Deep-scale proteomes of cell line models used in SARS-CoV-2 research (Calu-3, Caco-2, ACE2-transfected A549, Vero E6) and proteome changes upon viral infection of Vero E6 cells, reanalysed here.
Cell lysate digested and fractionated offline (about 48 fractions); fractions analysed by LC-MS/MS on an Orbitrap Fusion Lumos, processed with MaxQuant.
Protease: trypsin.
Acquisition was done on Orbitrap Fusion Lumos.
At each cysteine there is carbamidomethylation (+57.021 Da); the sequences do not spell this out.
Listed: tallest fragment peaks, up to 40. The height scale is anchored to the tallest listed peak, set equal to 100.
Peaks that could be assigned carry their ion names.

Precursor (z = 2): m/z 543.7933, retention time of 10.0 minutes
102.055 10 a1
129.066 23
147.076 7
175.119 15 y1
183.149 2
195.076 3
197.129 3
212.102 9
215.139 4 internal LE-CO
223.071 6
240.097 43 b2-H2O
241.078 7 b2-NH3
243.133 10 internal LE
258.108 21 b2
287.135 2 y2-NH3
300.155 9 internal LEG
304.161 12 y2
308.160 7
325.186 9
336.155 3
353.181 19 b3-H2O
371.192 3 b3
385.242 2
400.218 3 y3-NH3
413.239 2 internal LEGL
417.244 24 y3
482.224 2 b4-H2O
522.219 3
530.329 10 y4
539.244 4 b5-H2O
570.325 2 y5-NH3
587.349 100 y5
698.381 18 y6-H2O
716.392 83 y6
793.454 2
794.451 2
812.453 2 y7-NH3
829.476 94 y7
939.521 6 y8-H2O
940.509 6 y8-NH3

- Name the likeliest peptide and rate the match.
  1. EQLEGLLER (confident, 99%)

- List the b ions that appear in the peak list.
  b2 and b3.